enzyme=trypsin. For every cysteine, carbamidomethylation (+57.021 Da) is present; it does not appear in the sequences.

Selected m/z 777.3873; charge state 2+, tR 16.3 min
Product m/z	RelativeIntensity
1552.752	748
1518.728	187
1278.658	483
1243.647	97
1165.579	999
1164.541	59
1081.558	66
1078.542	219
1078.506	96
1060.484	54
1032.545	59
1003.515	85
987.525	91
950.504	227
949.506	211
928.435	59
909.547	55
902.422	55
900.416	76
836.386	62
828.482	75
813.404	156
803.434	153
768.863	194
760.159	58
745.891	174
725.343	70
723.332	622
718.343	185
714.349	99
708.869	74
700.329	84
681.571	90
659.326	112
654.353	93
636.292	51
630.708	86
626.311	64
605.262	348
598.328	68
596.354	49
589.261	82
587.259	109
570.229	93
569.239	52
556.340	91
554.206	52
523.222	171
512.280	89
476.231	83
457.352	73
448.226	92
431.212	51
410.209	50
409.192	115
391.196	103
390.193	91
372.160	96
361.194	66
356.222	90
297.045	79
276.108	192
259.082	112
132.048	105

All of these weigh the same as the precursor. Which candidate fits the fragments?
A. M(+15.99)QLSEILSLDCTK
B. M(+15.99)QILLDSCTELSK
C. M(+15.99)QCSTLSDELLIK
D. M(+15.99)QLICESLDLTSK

M(+15.99)QLSEILSLDCTK, choice A. b and y ions matched in the spectrum: 9 for A, 3 for B, 1 for C and 2 for D.

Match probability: 99%
What each peak is: a3 (361.194), b3-NH3 (372.160), y4 (523.222), b5-H2O (587.259), b5 (605.262), y5 (636.292), b6-H2O (700.329), b6 (718.343), y6 (723.332), parent-NH3^2 (768.863), b7-H2O (813.404), y8 (949.506), y8+i (950.504), y9 (1078.542), y10 (1165.579), y11 (1278.658)